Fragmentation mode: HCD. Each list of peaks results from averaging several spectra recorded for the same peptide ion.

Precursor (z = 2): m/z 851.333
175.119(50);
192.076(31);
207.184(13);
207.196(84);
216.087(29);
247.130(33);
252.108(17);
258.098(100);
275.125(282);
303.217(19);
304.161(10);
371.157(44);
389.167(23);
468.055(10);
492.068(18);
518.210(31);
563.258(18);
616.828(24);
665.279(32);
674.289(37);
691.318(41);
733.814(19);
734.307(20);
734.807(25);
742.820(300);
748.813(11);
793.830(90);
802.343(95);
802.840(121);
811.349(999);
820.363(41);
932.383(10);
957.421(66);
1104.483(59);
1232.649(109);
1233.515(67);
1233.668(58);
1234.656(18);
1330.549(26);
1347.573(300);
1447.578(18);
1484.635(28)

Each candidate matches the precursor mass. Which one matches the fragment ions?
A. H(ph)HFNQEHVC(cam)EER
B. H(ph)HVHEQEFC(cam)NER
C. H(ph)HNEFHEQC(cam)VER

H(ph)HNEFHEQC(cam)VER, listed as C. Match counts for b and y ions: 6 for A, 6 for B and 11 for C.

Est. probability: 99%
Explained peaks: 175.119 is y1+; 304.161 is y2+; 563.258 is y4+; 691.318 is y5+; 820.363 is y6+; 957.421 is y7+; 1104.483 is y8+; 1347.573 is y10+; 674.289 is y10++; 1484.635 is y11+; 742.820 is y11++; 1330.549 is y10-NH3+; 665.279 is y10-H2O++; 733.814 is y11-H2O++; 734.307 is y11-NH3++; 802.343 is parent-H3PO4++; 734.807 is y11-NH3++ M+1; 802.840 is parent-H3PO4++ M+1